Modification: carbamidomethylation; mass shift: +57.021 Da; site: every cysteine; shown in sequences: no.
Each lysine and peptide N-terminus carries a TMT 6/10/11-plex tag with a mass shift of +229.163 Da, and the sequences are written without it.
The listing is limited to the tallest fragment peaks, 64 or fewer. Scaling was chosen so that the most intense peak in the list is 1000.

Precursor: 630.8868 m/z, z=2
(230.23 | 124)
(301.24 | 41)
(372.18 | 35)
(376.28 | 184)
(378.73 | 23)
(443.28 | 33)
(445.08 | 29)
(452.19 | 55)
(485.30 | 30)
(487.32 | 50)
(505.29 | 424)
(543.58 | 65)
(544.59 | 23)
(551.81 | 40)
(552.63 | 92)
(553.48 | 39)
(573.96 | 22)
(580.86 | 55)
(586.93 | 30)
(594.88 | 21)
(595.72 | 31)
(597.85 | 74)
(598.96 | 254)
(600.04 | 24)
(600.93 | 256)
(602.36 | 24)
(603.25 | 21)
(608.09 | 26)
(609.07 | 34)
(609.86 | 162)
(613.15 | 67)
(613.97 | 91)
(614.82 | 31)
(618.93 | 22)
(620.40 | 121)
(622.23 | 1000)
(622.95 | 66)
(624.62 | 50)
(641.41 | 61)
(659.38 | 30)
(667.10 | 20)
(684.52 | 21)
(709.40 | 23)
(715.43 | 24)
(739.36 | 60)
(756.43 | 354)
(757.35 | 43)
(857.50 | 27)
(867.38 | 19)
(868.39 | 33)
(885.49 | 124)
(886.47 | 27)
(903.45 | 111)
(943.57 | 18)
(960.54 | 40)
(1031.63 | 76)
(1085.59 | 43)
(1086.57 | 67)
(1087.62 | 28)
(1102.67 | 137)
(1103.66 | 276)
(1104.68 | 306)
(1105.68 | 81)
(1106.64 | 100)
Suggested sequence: AALRDEK
Match confidence: 0.99
Modifications: only the fixed ones
Theoretical neutral mass: 1259.7603 Da
Error: -1.0 ppm
Explained intensity: 46%
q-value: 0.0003
Order not shown by the fragments: none
Assigned peaks:
301.24	b1
372.18	b2
376.28	y1
485.30	b3
487.32	y2-H2O
505.29	y2
602.36	y3-H2O
620.40	y3
622.23	p-H2O 2+
641.41	b4
739.36	b5-NH3
756.43	b5
757.35	b5 M+1
857.50	a6
867.38	b6-H2O
868.39	b6-NH3
885.49	b6
886.47	b6 M+1
943.57	y6-NH3
960.54	y6

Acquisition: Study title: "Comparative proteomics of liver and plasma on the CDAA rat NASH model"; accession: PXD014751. Sample origin: Rattus norvegicus. The sample: strain: Han Wistar (RjHan:WI); time: 12 weeks on diet; diet: CDAA and CSAA animals mixed in one TMT plex. Peptides were generated by digestion with trypsin. MS2 spectra: CID, acquired on Orbitrap Fusion Lumos. Expect fragment mass errors of up to 0.5 m/z.